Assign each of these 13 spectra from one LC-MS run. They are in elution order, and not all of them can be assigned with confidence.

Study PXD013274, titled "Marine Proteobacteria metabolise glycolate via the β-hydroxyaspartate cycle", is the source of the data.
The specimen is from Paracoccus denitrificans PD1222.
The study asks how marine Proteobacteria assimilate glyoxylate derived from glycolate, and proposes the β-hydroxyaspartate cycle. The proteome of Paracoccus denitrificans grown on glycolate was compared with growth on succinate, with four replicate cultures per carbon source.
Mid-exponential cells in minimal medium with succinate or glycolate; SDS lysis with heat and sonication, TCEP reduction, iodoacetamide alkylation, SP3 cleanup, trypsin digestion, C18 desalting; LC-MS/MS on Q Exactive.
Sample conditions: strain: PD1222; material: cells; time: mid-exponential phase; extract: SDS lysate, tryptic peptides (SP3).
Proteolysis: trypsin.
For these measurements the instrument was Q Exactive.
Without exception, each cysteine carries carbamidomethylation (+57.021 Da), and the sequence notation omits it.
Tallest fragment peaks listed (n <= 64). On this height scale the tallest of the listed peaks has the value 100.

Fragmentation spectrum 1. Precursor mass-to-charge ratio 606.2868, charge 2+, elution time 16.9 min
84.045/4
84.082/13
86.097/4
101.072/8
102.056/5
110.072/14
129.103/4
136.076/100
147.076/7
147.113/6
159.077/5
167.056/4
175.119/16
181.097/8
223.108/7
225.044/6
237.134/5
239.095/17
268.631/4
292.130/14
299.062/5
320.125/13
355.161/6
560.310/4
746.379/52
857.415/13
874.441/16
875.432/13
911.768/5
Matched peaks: y1 +R at 175.119, y5 at 560.310, y7 +GE at 746.379, y8 +Q at 874.441, y8-17 at 857.415, b3-18 at 320.125, a2 at 147.076, internal SA at 159.077, internal YQ at 292.130, immonium E-18 at 84.045, immonium L/I at 86.097, immonium Q at 101.072, immonium E at 102.056, immonium Y at 136.076
Best candidate: SSYQGENSALR (90%)

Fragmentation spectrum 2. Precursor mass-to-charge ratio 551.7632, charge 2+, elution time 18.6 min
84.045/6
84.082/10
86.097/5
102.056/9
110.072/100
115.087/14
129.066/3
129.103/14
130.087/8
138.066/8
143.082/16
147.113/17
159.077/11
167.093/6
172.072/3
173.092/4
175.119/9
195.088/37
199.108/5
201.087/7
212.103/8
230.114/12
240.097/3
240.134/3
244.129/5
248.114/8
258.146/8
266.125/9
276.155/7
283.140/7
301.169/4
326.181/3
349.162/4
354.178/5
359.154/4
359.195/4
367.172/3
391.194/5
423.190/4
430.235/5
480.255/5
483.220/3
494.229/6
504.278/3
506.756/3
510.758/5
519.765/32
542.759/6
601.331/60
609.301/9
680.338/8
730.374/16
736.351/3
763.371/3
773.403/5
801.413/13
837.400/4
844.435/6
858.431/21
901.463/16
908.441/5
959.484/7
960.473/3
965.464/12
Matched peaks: y1 +K at 147.113, y2 +E at 276.155, y3 +M[+15.9949] at 423.190, y4 +A at 494.229, y6 +LE at 736.351, y7 +T at 837.400, y8 +A at 908.441, y9 +G at 965.464, b2 +HG at 195.088, b3 +A at 266.125, b4 +T at 367.172, b5 +L at 480.255, b6 +E at 609.301, b7 +A at 680.338, y1-18 at 129.103, y1-17 at 130.087, y2-18 at 258.146, y3-64 at 359.195, y7-64 at 773.403, y9-64 at 901.463, b3-18 at 248.114, b4-18 at 349.162, b8-64 at 763.371, a2 at 167.093, precursor-64^2 at 519.765, precursor-18^2 at 542.759, internal GA at 129.066, internal AT at 173.092, internal EA at 201.087, internal GAT-18 at 212.103, internal GAT at 230.114, immonium E-18 at 84.045, immonium K-17 at 84.082, immonium L/I at 86.097, immonium E at 102.056, immonium H at 110.072
Best candidate: HGATLEAM[+15.9949]EK (99%)
Likely also present: AATGAEPLSER, 2+, precursor 551.28. Ions: b2 at 143.082, y1 at 175.119, b3 at 244.129, y3 at 391.194, y4 at 504.278, y5 at 601.331, y6 at 730.374, y7 at 801.413, y8 at 858.431, y9 at 959.484

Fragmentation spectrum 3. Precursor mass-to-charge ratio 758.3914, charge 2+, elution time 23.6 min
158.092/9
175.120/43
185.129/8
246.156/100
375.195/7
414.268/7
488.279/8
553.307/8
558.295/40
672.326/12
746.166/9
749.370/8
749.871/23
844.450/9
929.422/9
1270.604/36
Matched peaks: y1 +R at 175.120, y2 +A at 246.156, y3 +E at 375.195, y4 +I at 488.279, y7 +QEV at 844.450, y9^2 +RD at 558.295, b2 +IA at 185.129, b6 at 672.326, b8 +QE at 929.422, b11 +VIE at 1270.604, y1-17 at 158.092, precursor-18^2 at 749.370, precursor-17^2 at 749.871
Best candidate: IATDRDQEVIEAR (99%)

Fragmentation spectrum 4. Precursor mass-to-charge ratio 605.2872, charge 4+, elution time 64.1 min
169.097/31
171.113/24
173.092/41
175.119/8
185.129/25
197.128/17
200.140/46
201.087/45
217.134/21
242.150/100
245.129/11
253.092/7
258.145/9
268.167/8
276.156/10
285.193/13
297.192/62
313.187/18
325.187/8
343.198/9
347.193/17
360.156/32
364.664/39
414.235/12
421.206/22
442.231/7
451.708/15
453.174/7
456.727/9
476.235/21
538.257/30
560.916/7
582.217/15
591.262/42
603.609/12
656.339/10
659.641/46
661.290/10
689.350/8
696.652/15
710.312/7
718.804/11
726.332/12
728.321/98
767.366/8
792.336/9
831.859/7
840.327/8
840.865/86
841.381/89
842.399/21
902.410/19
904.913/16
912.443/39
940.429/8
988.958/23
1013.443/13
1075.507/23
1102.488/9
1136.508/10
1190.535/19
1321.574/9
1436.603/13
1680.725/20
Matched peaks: y2 +EK at 276.156, y3 +A at 347.193, y4 +E at 476.235, y5 +D at 591.262, y6 +H at 728.321, y6^2 at 364.664, y7^2 +I at 421.206, y8 +A at 912.443, y8^2 at 456.727, y9 +Y at 1075.507, y9^2 at 538.257, y10 +D at 1190.535, y11 +M at 1321.574, y11^2 at 661.290, y12 +D at 1436.603, y12^2 at 718.804, y13^2 +F at 792.336, y14 +P at 1680.725, y14^2 at 840.865, y14^3 at 560.916, y15^2 +K at 904.913, y15^3 at 603.609, y16^2 +A at 940.429, y17^2 +P at 988.958, y17^3 at 659.641, y19^3 +AE at 726.332, b3 +AGL at 242.150, b4 +A at 313.187, b5 +E at 442.231, b21^2 at 1136.508, y2-18 at 258.145, y6-18 at 710.312, y14-18^2 at 831.859, a4 at 285.193, a5 at 414.235, internal PA at 169.097, internal GL at 171.113, internal AE-28 at 173.092, internal LA at 185.129, internal AK at 200.140, internal AE at 201.087, internal PF-28 at 217.134, internal PF at 245.129, internal HD at 253.092, internal PAK at 297.192, internal PFD at 360.156, internal HDEA at 453.174, internal PAKPFD at 656.339
Best candidate: AGLAEPAKPFDMDYAIHDEAEK (99%)

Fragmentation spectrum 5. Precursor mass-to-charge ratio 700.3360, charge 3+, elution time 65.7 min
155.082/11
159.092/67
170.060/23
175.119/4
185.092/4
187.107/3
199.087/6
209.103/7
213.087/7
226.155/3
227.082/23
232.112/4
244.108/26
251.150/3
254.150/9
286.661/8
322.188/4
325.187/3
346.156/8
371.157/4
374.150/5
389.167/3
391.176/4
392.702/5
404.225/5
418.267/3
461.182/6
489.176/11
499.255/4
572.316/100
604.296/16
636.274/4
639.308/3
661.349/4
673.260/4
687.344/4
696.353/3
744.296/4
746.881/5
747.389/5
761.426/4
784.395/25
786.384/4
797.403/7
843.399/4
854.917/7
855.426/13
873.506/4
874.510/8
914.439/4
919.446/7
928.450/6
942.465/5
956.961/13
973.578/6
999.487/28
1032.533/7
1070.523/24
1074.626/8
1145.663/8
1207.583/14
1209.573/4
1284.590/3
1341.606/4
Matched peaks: y1 +R at 175.119, y4 +TGA at 404.225, y6 +PA at 572.316, y6^2 at 286.661, y7 +D at 687.344, y8 +P at 784.395, y8^2 at 392.702, y9 +A at 855.426, y10 +S at 942.465, y11 +G at 999.487, y12 +A at 1070.523, y13 +H at 1207.583, y13^2 at 604.296, y15^2 +AI at 696.353, y16^2 +T at 746.881, y17^2 +T at 797.403, y18^2 +D at 854.917, y19^2 +F at 928.450, y20^2 +G at 956.961, b2 +WG at 244.108, b3 +F at 391.176, y19-18^2 at 919.446, internal PD-28 at 185.092, internal HA at 209.103, internal PD at 213.087, internal IH at 251.150, internal AIH at 322.188, internal SAPD at 371.157, internal DTTA at 389.167, immonium W at 159.092, y16^2 13C at 747.389
Best candidate: WGFDTTAIHAGSAPDPATGAR (99%)

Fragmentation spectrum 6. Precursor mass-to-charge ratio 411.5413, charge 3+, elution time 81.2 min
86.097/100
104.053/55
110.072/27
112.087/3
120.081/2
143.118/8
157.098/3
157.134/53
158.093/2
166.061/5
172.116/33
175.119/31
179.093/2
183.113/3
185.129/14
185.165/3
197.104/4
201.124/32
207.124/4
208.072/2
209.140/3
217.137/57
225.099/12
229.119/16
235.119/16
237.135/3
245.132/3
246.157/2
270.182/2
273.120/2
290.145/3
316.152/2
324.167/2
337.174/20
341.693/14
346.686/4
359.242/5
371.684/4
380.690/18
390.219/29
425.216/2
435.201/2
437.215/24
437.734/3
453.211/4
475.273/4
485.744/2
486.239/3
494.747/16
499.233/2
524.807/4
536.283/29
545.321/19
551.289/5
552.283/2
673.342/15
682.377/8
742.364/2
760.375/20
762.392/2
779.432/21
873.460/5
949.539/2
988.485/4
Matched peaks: y1 +R at 175.119, y2 +D at 290.145, y3 +F at 437.215, y4 +V at 536.283, y5 +H at 673.342, y5^2 at 337.174, y6 +S at 760.375, y6^2 at 380.690, y7 +L at 873.460, y8 +D at 988.485, y8^2 at 494.747, y9^2 +I at 551.289, b2 +MI at 245.132, y1-17 at 158.093, y2-17 at 273.120, y6-18 at 742.364, y6-18^2 at 371.684, y8-18^2 at 485.744, a2 at 217.137, internal LS-18 at 183.113, internal SH-28 at 197.104, internal LS at 201.124, internal HV-28 at 209.140, internal SH at 225.099, internal ID at 229.119, internal HV at 237.135, internal DLS at 316.152, internal SHV at 324.167, internal DLSH at 453.211, internal HVFD at 499.233, immonium L/I at 86.097, immonium M at 104.053, immonium H at 110.072, immonium R-17 at 112.087, immonium F at 120.081
Best candidate: MIDLSHVFDR (99%)
Likely also present: AIVGLPHWLAR, 3+, precursor 411.58. Ions: b2 at 185.129, y2 at 246.157, y3 at 359.242, y4 at 545.321, y5 at 682.377, y6 at 779.432, y8 at 949.539

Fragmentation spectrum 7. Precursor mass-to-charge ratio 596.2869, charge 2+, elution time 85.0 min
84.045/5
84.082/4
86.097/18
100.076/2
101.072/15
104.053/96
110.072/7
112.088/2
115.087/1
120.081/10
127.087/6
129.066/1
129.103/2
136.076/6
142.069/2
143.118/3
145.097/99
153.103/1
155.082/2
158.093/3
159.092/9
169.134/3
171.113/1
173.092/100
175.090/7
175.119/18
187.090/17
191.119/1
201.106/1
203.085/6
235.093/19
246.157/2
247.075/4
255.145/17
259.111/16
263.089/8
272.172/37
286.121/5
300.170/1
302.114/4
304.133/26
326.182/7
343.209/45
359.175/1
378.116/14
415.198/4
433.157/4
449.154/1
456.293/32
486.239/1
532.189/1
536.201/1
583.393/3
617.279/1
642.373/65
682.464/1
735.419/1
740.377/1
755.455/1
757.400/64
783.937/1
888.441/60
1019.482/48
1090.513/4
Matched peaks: y1 +R at 175.119, y2 +P at 272.172, y3 +A at 343.209, y4 +L at 456.293, y5 +W at 642.373, y6 +D at 757.400, y7 +M at 888.441, y8 +M at 1019.482, y9 +A at 1090.513, b2 +TA at 173.092, b3 +M at 304.133, y1-17 at 158.093, y2-17 at 255.145, y3-17 at 326.182, y6-17 at 740.377, b2-18 at 155.082, b3-18 at 286.121, b5-18 at 532.189, a2 at 145.097, internal AM-28 at 175.090, internal AM at 203.085, internal MM-28 at 235.093, internal MD at 247.075, internal MM at 263.089, internal WL at 300.170, internal DW at 302.114, internal MMD at 378.116, internal DWL at 415.198, internal MDW at 433.157, internal AMMD at 449.154, internal DWLA at 486.239, immonium L/I at 86.097, immonium M at 104.053, immonium R-17 at 112.088, immonium W at 159.092
Best candidate: TAMMDWLAPR (99%)

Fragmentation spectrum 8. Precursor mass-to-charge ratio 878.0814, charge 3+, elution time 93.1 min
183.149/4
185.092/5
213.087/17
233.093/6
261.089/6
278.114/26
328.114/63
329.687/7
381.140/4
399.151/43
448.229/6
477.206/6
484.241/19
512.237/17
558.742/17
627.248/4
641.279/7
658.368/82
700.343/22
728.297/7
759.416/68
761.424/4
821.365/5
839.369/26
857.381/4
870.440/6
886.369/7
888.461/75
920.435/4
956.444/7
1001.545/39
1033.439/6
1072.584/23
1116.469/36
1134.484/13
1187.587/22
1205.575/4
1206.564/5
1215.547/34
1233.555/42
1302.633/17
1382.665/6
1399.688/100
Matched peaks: y3 +WSR at 448.229, y5 +PI at 658.368, y5^2 at 329.687, y6 +T at 759.416, y7 +E at 888.461, y8 +L at 1001.545, y9 +A at 1072.584, y11 +DD at 1302.633, y12 +P at 1399.688, y12^2 at 700.343, b2 +YN at 278.114, b5 +PDH at 627.248, b6 +T at 728.297, b8 +GT at 886.369, b9 +F at 1033.439, b10 +T at 1134.484, b11 +V at 1233.555, y7-18 at 870.440, y12-17 at 1382.665, b2-17 at 261.089, b10-18 at 1116.469, b10-18^2 at 558.742, b11-18 at 1215.547, internal PD-28 at 185.092, internal PD at 213.087, internal PDD at 328.114, internal PDDA at 399.151, internal PDDAL at 512.237, internal PDDALE at 641.279
Best candidate: YNPDHTGTFTVPDDALETPIWSR (99%)

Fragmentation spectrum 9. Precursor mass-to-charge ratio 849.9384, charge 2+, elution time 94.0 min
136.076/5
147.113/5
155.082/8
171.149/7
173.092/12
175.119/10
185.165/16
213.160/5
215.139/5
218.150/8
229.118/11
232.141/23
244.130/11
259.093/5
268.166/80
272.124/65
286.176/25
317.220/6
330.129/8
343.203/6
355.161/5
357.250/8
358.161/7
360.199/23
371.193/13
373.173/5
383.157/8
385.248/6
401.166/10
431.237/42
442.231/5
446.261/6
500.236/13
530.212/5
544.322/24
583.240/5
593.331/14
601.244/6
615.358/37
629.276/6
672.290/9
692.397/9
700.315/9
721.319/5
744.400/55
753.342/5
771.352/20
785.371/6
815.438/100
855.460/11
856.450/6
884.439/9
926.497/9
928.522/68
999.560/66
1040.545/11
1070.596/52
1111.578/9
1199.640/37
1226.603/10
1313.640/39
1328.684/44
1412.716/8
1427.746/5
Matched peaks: y1 +R at 175.119, y2 +G at 232.141, y3 +Q at 360.199, y4 +A at 431.237, y5 +L at 544.322, y6 +A at 615.358, y7 +E at 744.400, y8 +A at 815.438, y9 +L at 928.522, y10 +A at 999.560, y11 +A at 1070.596, y12 +E at 1199.640, y13 +E at 1328.684, y14 +V at 1427.746, b3 +GDV at 272.124, b4 +V at 371.193, b5 +E at 500.236, b6 +E at 629.276, b7 +A at 700.315, b8 +A at 771.352, b9 +L at 884.439, b8-18 at 753.342, a3 at 244.130, internal VE at 229.118, internal EE at 259.093, internal EEA at 330.129, internal VEE at 358.161, internal EEAA at 401.166
Best candidate: GDVVEEAALAEALAQGR (99%)
Likely also present: ATLVSDANAYVFEVAK, 2+, precursor 849.44. Ions: y1 at 147.113, b2 at 173.092, y2 at 218.150, b3 at 286.176, y3 at 317.220, b4 at 385.248, y4 at 446.261, y5 at 593.331, y6 at 692.397, y7 at 855.460, y8 at 926.497, y9 at 1040.545, y10 at 1111.578, y11 at 1226.603, y12 at 1313.640, y13 at 1412.716

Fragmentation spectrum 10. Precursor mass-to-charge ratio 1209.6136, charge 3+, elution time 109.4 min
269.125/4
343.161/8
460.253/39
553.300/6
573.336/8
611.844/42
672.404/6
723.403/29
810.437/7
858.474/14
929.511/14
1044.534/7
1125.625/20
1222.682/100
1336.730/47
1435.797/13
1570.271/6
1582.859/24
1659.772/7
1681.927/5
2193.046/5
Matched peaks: y4 at 460.253, y5 +L at 573.336, y6 +V at 672.404, y8 +GE at 858.474, y9 +A at 929.511, y11 +PV at 1125.625, y12 +P at 1222.682, y12^2 at 611.844, y13 +N at 1336.730, y14 +V at 1435.797, y15 +F at 1582.859, y16 +V at 1681.927, b4 at 343.161, b6 +PL at 553.300, b8 +GL at 723.403, b9 +S at 810.437, b11 +YA at 1044.534, b16 at 1659.772
Best candidate: VAGDPLGLSYAEQTEQQGTVFVNPPVAGEVLPTSR (99%)

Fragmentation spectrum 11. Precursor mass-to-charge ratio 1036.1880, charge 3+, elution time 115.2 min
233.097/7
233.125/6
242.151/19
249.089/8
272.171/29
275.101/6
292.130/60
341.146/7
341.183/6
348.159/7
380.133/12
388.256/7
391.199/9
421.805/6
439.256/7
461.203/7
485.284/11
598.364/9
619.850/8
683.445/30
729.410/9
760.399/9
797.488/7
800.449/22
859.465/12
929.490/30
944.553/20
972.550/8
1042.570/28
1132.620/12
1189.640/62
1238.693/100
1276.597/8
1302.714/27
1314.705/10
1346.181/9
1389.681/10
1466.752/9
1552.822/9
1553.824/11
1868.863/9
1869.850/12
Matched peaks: y2 +PR at 272.171, y4 +NV at 485.284, y5 +L at 598.364, y6 +M at 729.410, y7 +A at 800.449, y8 +E at 929.490, y9 +I at 1042.570, y11 +PV at 1238.693, y11^2 at 619.850, b2 +TM at 233.097, b3 +M[+15.9949] at 380.133, b16 at 1868.863, internal PNE at 341.146, internal SYP at 348.159, internal PVIE at 439.256
Best candidate: TMM[+15.9949]VDTQVRPNEVTSYPVIEAMLNVPR (50%); or TM[+15.9949]MVDTQVRPNEVTSYPVIEAMLNVPR (40%)
Likely also present: YQVESYLGGMFNPVVQLK, 2+, precursor 1036.53. Ions: b2 at 292.130, y3 at 388.256, b3 at 391.199, y6 at 683.445, y7 at 797.488, y8 at 944.553, y10 at 1132.620, y11 at 1189.640, y14 at 1552.822

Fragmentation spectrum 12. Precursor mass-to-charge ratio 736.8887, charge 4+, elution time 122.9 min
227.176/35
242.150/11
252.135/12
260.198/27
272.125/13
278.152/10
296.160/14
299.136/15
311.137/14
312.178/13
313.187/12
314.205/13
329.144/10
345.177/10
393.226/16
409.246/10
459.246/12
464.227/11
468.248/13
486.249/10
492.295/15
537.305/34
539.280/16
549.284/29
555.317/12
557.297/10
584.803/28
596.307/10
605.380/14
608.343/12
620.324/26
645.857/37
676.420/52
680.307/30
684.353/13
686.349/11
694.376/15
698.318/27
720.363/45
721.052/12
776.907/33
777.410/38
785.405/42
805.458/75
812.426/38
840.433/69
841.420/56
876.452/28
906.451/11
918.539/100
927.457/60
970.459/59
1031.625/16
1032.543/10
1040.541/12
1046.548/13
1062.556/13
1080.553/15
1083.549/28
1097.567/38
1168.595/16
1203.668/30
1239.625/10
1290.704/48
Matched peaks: y2 +HR at 312.178, y3 +F at 459.246, y4 +H at 596.307, y6 +PF at 840.433, y7 +S at 927.457, y7^2 at 464.227, y8 +L at 1040.541, y9 +G at 1097.567, y9^2 at 549.284, y10 +A at 1168.595, y10^2 at 584.803, y11 +A at 1239.625, y11^2 at 620.324, y13^2 +AE at 720.363, y14^2 +L at 776.907, y15^2 +A at 812.426, y16^2 +Q at 876.452, b2 +LI at 227.176, b5 +EQA at 555.317, b6 +E at 684.353, b7 +T at 785.405, b10 +PPT at 1080.553, b5-18 at 537.305, b10-18 at 1062.556, internal LQ at 242.150, internal AEA at 272.125, internal TPP-18 at 278.152, internal TPP at 296.160, internal EQA-18 at 311.137, internal LQA at 313.187, internal EQA at 329.144, internal PPTL at 409.246, internal PPTLQA at 608.343, y14^2 13C at 777.410
Best candidate: LIEQAETPPTLQALAEAAGLSPFHFHR (99%)

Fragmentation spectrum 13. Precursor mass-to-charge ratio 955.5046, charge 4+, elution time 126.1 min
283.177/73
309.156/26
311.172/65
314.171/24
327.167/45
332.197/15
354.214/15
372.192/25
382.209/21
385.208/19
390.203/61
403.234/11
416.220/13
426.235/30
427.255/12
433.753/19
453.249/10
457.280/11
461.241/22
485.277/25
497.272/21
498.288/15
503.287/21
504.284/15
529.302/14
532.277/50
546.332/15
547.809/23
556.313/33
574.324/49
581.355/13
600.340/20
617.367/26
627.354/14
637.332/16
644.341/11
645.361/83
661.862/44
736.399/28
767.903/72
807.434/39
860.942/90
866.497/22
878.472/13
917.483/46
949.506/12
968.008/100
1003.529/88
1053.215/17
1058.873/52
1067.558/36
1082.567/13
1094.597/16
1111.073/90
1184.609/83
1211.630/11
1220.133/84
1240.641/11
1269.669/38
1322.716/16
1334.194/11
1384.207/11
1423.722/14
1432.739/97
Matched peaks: y5 at 581.355, y7 +RE at 866.497, y7^2 at 433.753, y9^2 +LD at 547.809, y11 +LD at 1322.716, y11^2 at 661.862, y13^2 +PD at 767.903, y14^2 +W at 860.942, y15^2 +L at 917.483, y16^2 +T at 968.008, y17^2 +A at 1003.529, y18^2 +Q at 1067.558, y19^2 +S at 1111.073, y20^2 +F at 1184.609, y21^2 +A at 1220.133, y22^2 +V at 1269.669, y24^2 +TQ at 1384.207, y25^2 +P at 1432.739, y30^3 at 1082.567, b3 +ELF at 390.203, b4 +L at 503.287, b5 +A at 574.324, b6 +A at 645.361, y25-18^2 at 1423.722, b3-18 at 372.192, b4-18 at 485.277, b5-18 at 556.313, b6-18 at 627.354, a5 at 546.332, a6 at 617.367, internal PTQ-18 at 309.156, internal PGGV at 311.172, internal PTQ at 327.167, internal FLA at 332.197, internal FLAA at 403.234, internal VPTQ at 426.235, internal PTQVA at 497.272, internal PTQVAF at 644.341
Best candidate: ELFLAAPGGVPTQVAFSQATLWPDLDLDREHGVIR (99%)